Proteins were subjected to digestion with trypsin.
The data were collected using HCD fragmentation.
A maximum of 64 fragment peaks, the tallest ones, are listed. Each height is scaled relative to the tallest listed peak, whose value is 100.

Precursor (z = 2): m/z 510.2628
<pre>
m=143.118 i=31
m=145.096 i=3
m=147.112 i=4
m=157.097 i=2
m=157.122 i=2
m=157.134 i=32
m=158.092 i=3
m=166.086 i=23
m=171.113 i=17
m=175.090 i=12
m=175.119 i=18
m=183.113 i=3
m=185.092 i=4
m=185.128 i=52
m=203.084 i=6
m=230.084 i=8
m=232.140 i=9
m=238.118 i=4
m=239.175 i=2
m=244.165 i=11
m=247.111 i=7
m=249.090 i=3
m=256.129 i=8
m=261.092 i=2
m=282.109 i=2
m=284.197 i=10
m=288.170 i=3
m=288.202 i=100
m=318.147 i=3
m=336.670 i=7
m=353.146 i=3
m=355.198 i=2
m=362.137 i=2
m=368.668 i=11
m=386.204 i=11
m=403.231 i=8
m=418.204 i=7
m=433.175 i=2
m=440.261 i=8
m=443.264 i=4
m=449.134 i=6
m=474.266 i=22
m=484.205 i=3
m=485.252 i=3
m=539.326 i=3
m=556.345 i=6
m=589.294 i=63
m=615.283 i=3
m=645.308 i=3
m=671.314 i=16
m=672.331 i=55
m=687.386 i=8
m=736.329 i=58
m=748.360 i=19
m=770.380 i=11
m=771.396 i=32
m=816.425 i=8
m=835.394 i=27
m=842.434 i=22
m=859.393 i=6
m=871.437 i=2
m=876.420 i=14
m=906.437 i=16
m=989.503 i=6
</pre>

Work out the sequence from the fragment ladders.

The neutral mass calculated from the precursor m/z 510.2628 and charge 2+ is 1018.511 Da.

From a start of water plus a proton (19.018), the y ions read from the C-terminal end:
y1 175.119: +156.101 = R
y2 288.202: +113.083 = L/I
y3 403.231: +115.029 = D
y4 474.266: +71.035 = A
y5 589.294: +115.028 = D
y6 736.329: +147.035 = M(+15.99)
y7 835.394: +99.065 = V
y8 906.437: +71.043 = A
Intact peptide (MH+) less the final y ion: 113.08 = L/I

b series (read from the N-terminus; start 1.007, a proton):
b2 185.128: +184.121 = a gap (could be A + L/I, in either order)
b3 284.197: +99.069 = V

LAVM(+15.99)DADLR is the matched peptide, and its calculated mass is 1018.512 Da. The mass differences alone cannot distinguish L from I.

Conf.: 99%
Assignments: 143.118 internal AV-CO, 157.134 a2+, 158.092 y1-NH3+, 171.113 internal AV, 175.119 y1+, 185.128 b2+, 247.111 internal VM(+15.99), 284.197 b3+, 288.202 y2+, 318.147 internal AVM(+15.99), 336.670 y6-CH4SO++, 362.137 internal VM(+15.99)D, 368.668 y6++, 386.204 y3-NH3+, 403.231 y3+, 418.204 y7++, 433.175 internal AVM(+15.99)D, 449.134 internal M(+15.99)DAD, 474.266 y4+, 589.294 y5+, 672.331 y6-CH4SO+, 736.329 y6+, 771.396 y7-CH4SO+, 835.394 y7+, 842.434 y8-CH4SO+, 906.437 y8+
Further peaks fit a co-eluting peptide: AMEMLAQPK (2+, m/z 509.76): 147.112 y1+, 203.084 b2+, 244.165 y2+, 443.264 y4+, 556.345 y5+, 687.386 y6+, 816.425 y7+